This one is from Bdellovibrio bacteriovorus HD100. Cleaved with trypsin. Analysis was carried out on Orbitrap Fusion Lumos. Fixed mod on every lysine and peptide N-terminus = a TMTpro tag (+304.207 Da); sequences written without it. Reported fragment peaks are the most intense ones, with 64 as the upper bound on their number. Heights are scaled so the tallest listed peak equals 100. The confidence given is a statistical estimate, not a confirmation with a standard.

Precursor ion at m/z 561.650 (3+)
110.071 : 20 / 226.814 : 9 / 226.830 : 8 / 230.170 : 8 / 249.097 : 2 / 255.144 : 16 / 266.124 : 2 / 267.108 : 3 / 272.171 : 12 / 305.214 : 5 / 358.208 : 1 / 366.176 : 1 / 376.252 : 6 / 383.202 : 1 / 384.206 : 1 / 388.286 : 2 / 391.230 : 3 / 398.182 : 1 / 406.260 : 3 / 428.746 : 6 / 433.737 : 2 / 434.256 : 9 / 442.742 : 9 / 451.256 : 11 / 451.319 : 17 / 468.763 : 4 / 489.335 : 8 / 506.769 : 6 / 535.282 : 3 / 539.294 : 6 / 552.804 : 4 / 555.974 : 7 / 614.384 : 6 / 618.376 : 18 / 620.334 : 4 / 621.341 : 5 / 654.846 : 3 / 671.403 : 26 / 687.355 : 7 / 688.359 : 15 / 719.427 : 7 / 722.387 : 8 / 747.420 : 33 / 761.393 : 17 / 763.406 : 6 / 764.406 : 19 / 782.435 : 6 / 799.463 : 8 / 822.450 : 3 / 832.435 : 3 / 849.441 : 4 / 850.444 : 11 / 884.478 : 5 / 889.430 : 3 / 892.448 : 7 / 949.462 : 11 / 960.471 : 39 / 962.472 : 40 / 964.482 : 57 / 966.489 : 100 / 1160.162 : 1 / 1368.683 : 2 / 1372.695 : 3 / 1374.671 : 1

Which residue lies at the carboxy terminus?
Lysine, K.

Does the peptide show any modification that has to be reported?
The answer is no.

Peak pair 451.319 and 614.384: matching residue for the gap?
The peaks are 163.065 apart, matching tyrosine (Y) with residue mass 163.063.

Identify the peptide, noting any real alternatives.
ALEEHQGYK
Chance of being right: 99%

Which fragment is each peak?
451.319 = y1; 614.384 = y2; 671.403 = y3; 799.463 = y4; 468.763 = y5++; 376.252 = b1; 489.335 = b2; 618.376 = b3; 747.420 = b4; 884.478 = b5; 442.742 = b5++; 506.769 = b6++; 535.282 = b7++; 782.435 = y4-NH3; 433.737 = b5-H2O++; 719.427 = a4; 555.974 = precursor-NH3+++; 110.071 = imm H; 305.214 = intact tag

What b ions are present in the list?
b1, b2, b3, b4, b5, b6 and b7.

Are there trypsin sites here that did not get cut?
No missed sites.

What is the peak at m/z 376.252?
The peak at m/z 376.252 is assigned to b1, which represents the first residue (A), charge 1+.

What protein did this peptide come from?
Serin protease (Bd2428, Q6MKG5), residues 756 to 764.